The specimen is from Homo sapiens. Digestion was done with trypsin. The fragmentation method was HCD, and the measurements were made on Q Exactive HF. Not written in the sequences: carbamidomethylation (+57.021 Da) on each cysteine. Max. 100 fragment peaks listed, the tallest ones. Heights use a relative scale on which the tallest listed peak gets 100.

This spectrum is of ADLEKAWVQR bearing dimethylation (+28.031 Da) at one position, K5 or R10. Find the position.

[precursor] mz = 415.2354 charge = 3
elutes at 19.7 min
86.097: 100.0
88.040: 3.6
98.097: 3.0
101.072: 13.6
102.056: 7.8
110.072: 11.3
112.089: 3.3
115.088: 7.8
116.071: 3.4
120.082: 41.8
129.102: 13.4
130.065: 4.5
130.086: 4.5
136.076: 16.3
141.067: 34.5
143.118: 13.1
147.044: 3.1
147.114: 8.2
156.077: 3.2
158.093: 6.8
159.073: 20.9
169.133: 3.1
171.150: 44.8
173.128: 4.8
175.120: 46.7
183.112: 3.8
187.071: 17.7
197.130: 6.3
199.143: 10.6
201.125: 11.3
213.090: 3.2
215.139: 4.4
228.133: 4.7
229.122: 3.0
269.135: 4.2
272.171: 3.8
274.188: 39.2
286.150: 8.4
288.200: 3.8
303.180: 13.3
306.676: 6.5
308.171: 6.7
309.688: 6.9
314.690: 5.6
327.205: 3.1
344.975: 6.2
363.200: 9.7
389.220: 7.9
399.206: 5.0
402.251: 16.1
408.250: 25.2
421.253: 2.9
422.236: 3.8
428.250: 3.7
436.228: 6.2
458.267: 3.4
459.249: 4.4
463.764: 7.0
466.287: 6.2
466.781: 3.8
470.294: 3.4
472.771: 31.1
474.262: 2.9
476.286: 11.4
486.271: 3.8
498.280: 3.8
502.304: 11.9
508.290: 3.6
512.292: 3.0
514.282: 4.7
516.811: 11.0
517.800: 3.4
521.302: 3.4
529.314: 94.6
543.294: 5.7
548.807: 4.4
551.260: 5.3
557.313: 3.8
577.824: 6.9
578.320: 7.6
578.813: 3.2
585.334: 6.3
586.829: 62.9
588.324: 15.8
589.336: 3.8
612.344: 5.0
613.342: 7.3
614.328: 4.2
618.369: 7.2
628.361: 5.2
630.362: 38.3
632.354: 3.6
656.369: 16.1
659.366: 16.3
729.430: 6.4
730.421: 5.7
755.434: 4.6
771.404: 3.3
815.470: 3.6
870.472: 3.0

Answer: K5 (ADLEK(+28.03)AWVQR). On the basis of y1 at 175.120, b6 at 656.369 and y5 at 659.366, the site that fits is K5, not R10.

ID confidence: highly likely, 90%
Annotation: 86.097 -> Imm-L/I, 88.040 -> Imm-D, 101.072 -> Imm-Q, 102.056 -> Imm-E, 112.089 -> Imm-R-NH3, 158.093 -> y1-NH3, 175.120 -> y1, 187.071 -> b2, 286.150 -> y2-NH3, 303.180 -> y2, 402.251 -> y3, 408.250 -> y6^2, 463.764 -> y7-H2O^2, 472.771 -> y7^2, 529.314 -> y8^2, 543.294 -> internal EK(+28.03)AW, 577.824 -> y9-H2O^2, 578.320 -> y9-NH3^2, 585.334 -> b5, 586.829 -> y9^2, 588.324 -> y4, 656.369 -> b6, 659.366 -> y5